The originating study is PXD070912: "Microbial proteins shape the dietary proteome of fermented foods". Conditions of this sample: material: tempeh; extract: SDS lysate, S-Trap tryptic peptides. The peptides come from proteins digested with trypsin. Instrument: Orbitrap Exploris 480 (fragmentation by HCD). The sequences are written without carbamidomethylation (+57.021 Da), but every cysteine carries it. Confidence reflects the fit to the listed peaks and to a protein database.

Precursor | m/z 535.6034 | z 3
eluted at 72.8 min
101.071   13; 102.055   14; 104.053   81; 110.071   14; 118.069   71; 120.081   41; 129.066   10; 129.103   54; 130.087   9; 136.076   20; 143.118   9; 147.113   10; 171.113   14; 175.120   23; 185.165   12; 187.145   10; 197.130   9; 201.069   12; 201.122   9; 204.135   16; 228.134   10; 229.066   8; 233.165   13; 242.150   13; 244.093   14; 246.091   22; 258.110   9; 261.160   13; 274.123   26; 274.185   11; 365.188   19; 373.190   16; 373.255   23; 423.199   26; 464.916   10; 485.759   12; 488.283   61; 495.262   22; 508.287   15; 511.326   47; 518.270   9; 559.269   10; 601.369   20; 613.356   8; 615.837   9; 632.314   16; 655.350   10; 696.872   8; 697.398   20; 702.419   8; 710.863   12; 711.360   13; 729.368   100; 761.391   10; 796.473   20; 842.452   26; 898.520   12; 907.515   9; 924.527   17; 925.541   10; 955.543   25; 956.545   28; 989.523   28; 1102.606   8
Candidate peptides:
1. MNEGALFLPHFNSK	0.99
Mass error: +4.2 ppm
Intensity explained: 40%
Bonds covered: 9 of 13
Specificity: one end was not made by the enzyme
Order taken from the database: M1-N2, G4-A5, F11-S13
Annotation: immonium E = 102.055, immonium M = 104.053, immonium H = 110.071, immonium F = 120.081, y1-H2O = 129.103, y1-NH3 = 130.087, y1 = 147.113, b2-NH3 = 229.066, GAL internal = 242.150, b2 = 246.091, EGA internal = 258.110, y6++ = 365.188, y4 = 495.262, y11++ = 615.837, y5 = 632.314, y6-H2O = 711.360, y6 = 729.368, y7 = 842.452, y8 = 989.523, y9 = 1102.606